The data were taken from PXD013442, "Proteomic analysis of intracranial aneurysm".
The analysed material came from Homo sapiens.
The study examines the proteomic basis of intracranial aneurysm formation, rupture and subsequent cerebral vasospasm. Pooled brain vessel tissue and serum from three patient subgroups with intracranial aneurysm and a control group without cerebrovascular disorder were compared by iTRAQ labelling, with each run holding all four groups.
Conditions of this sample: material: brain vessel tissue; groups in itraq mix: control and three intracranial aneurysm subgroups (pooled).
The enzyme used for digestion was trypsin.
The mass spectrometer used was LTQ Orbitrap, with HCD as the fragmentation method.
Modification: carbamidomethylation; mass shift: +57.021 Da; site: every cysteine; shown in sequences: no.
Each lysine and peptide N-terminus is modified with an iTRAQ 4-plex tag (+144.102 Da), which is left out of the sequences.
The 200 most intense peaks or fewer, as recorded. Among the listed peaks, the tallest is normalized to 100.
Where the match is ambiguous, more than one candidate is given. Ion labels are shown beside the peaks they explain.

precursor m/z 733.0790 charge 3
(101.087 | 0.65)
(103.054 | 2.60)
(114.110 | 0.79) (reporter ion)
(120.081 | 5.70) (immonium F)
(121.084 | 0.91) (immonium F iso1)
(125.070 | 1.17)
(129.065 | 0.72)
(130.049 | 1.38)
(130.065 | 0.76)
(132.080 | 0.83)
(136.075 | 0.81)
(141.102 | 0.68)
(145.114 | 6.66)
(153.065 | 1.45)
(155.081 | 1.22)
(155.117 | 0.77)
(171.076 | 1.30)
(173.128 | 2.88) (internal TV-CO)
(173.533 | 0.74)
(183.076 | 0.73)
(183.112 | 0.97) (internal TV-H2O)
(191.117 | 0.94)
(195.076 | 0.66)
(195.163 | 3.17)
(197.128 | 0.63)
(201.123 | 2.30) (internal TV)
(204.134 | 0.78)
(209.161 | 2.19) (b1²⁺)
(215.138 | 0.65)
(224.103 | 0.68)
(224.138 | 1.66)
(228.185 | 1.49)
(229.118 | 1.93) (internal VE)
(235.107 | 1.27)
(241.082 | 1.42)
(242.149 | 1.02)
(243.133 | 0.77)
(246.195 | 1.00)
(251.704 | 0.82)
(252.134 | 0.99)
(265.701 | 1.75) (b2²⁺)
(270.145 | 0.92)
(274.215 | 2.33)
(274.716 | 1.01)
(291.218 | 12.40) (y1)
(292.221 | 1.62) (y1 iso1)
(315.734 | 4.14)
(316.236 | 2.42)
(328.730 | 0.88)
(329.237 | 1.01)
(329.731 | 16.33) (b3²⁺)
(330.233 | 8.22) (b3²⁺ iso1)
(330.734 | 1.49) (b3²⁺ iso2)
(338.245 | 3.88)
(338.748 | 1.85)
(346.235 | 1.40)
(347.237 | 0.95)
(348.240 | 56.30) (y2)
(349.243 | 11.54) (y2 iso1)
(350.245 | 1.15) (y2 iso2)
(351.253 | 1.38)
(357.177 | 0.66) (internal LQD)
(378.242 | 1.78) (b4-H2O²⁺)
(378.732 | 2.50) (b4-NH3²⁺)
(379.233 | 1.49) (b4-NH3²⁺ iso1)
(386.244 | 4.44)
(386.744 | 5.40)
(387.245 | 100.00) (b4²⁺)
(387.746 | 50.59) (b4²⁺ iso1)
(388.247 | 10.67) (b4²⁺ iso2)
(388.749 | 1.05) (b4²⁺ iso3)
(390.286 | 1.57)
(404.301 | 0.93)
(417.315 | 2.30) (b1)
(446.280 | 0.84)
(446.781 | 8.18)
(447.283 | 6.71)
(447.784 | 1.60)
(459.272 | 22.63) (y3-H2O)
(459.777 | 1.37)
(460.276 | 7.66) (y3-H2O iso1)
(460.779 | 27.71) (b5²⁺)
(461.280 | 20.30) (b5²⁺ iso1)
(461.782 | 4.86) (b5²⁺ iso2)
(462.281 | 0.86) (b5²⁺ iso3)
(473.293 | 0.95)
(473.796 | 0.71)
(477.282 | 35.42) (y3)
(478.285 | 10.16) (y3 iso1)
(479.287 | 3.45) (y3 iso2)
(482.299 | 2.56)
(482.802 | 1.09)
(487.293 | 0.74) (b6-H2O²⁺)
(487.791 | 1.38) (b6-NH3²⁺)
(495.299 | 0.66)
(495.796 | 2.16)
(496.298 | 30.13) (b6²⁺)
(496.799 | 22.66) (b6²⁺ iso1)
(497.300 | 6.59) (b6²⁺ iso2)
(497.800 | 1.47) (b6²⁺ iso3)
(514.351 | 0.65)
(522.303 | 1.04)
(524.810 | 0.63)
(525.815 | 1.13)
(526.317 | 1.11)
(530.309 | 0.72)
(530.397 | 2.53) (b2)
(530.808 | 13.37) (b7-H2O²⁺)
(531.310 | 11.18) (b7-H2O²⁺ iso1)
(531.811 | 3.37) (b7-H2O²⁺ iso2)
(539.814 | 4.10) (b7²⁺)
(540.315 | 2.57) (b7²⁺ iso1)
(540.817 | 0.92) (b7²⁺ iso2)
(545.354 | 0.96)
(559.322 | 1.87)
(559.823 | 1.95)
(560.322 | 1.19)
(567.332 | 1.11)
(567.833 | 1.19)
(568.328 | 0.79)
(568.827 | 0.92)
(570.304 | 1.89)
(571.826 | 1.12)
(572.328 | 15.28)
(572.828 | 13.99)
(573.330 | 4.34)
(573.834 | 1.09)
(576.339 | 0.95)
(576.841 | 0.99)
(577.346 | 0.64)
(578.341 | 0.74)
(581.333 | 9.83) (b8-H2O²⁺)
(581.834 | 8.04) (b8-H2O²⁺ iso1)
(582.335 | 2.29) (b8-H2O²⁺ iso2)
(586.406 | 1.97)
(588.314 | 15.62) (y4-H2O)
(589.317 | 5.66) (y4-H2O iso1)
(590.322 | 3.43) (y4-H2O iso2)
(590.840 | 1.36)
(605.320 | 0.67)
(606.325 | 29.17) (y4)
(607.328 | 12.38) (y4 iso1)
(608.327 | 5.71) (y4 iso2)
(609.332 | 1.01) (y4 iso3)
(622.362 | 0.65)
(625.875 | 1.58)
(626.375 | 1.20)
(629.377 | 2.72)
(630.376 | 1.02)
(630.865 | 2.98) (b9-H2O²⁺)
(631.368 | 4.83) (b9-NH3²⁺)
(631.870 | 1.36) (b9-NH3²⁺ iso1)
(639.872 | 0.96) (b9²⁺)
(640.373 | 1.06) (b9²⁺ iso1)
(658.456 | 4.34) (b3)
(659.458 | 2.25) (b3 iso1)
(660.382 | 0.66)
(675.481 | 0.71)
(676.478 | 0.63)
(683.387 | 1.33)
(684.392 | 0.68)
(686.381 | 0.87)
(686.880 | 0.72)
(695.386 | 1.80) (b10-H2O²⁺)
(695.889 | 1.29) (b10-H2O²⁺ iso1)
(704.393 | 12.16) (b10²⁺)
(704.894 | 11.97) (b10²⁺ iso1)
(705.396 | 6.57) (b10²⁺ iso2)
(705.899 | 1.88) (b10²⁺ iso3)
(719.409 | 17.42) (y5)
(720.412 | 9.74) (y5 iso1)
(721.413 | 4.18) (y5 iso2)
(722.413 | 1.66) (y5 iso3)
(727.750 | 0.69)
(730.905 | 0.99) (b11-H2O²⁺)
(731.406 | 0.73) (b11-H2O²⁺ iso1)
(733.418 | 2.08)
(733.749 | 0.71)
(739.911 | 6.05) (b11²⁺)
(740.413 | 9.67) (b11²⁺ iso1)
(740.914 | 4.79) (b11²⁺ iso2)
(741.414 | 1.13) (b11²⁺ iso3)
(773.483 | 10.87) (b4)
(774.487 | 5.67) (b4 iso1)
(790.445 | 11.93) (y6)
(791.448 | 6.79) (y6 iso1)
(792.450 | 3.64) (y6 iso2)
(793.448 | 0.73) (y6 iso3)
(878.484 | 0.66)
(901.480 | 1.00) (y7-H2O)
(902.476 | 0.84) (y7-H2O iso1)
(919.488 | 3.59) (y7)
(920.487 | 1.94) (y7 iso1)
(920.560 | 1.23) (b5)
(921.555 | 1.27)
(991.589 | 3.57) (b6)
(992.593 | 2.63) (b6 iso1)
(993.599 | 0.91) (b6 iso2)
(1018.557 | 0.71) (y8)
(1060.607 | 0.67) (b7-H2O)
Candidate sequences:
  KLQDFASTVEALEEGK 0.90
Modified residues: only the fixed ones
Formula: C89[13C]9H161N22[15N]3O31
Error: +6.7 ppm
Explained intensity: 81%
Bonds covered: 15 of 15
From protein: Myosin-11 (MYH11, P35749)
Precursor neutral mass: 2196.215 Da
Residues whose order the peaks leave open: none